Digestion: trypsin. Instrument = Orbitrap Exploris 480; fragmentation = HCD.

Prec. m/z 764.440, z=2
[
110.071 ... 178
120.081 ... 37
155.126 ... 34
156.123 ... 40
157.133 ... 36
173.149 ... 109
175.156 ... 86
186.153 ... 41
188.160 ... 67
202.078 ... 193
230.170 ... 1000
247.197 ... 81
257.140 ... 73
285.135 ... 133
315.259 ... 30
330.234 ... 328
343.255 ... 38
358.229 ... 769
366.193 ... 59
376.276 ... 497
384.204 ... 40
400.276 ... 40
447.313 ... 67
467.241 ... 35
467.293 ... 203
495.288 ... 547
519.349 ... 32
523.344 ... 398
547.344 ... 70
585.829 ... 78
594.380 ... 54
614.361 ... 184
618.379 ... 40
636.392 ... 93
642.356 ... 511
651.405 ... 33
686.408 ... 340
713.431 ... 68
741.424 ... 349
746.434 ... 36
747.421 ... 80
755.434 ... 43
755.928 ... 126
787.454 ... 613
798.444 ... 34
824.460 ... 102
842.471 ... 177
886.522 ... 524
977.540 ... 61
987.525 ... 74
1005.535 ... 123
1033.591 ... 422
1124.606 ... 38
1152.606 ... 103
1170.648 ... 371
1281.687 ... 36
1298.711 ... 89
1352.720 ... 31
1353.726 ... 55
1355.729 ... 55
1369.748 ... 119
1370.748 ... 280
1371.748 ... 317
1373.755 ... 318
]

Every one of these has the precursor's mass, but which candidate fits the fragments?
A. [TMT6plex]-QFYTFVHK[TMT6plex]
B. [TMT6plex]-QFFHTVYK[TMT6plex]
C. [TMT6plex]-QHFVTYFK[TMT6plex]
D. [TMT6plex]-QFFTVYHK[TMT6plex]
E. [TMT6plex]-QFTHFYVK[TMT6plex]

C: [TMT6plex]-QHFVTYFK[TMT6plex].

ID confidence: almost certain
Peak identities:
- 376.276: y1 +K[TMT6plex]
- 523.344: y2 +F
- 686.408: y3 +Y
- 787.454: y4 +T
- 886.522: y5 +V
- 1033.591: y6 +F
- 1170.648: y7 +H
- 585.829: y7++
- 358.229: b1 +[TMT6plex]-Q
- 495.288: b2 +H
- 642.356: b3 +F
- 741.424: b4 +V
- 842.471: b5 +T
- 1005.535: b6 +Y
- 1152.606: b7 +F
- 824.460: b5-H2O
- 987.525: b6-H2O
- 330.234: a1
- 467.293: a2
- 614.361: a3
- 713.431: a4
- 977.540: a6
- 1124.606: a7
- 755.434: prec-H2O++
- 755.928: prec-NH3++
- 257.140: internal HF-CO
- 285.135: internal HF
- 384.204: internal HFV
- 110.071: Imm-H
- 120.081: Imm-F
- 230.170: tag ion